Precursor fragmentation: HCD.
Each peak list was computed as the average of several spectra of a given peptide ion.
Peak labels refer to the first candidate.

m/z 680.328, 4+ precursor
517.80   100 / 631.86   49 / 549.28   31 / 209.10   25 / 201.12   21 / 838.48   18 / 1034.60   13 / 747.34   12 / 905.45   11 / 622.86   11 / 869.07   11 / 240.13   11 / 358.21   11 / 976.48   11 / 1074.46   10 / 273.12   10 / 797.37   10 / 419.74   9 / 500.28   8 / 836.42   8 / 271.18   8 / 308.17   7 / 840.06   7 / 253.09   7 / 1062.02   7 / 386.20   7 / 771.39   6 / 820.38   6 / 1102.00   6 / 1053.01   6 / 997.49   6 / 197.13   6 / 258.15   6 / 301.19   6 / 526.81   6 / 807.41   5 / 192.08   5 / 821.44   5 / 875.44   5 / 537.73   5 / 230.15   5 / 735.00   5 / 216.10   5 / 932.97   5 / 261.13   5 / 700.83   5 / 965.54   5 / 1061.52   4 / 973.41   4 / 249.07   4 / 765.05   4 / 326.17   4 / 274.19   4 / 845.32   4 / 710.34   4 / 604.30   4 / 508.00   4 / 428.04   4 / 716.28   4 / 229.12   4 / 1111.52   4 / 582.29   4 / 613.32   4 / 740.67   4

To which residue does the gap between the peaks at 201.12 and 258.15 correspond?
With a residue mass of 57.02, glycine (G) matches the gap of 57.03.

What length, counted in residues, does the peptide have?
Its length is 24 residues.

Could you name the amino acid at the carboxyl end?
R = arginine.

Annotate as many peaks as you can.
y4 = 549.28, y5 +S(ph) = 716.28, y6 +E = 845.32, y7 +K = 973.41, y8 +T = 1074.46, y8 2+ = 537.73, y13 2+ = 820.38, y18 3+ = 740.67, y20 3+ +GI = 797.37, y22 3+ +GA = 840.06, y23 3+ +S = 869.07, b2 +IS = 201.12, b3 +G = 258.15, b5 +AG = 386.20, y6-H3PO4 = 747.34, y7-H3PO4 = 875.44, y8-H3PO4 = 976.48, y13-H3PO4 2+ = 771.39, y16-H3PO4 2+ = 932.97, y17-H3PO4 2+ = 997.49, y18-NH3 2+ = 1102.00, b3-H2O = 240.13, a3 = 230.15, a5 = 358.21, internal-SGA = 216.10, internal-SGAG = 273.12

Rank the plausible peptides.
ISGAGIQESHVHDVTITKES(ph)PNYR
ID confidence: confident, 99%

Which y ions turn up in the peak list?
y4, y5, y6, y7, y8, y13, y18, y20, y22 and y23.